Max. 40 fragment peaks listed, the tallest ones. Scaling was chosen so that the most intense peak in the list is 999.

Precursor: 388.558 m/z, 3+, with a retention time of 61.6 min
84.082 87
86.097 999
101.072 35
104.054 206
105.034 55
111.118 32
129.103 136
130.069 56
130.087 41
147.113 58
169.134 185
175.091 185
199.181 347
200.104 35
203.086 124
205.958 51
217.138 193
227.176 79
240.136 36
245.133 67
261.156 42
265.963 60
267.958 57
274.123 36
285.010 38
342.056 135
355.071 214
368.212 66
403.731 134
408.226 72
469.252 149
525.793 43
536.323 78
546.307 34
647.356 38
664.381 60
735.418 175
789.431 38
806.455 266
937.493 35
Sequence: LLMAAQKFNK, probability 0.99
Modified residues: none | Elemental formula: C53H90N14O13S
Labelled peaks:
  84.082 K-NH3 immonium
  86.097 L/I immonium
  101.072 Q immonium
  104.054 M immonium
  129.103 y1-H2O
  130.087 y1-NH3
  147.113 y1
  175.091 MA-CO internal
  199.181 a2
  200.104 AQ internal
  203.086 MA internal
  217.138 LM-CO internal
  227.176 b2
  245.133 LM internal
  261.156 y2
  274.123 MAA internal
  368.212 y6²⁺
  403.731 y7²⁺
  408.226 y3
  469.252 y8²⁺
  525.793 y9²⁺
  536.323 y4
  647.356 y5-NH3
  664.381 y5
  735.418 y6
  789.431 y7-NH3
  806.455 y7
  937.493 y8

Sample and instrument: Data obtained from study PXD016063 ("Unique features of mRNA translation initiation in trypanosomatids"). The study's record names Leishmania tarentolae and Trypanosoma cruzi strain CL Brener. Protein cleavage by trypsin. For these measurements the instrument was Q Exactive.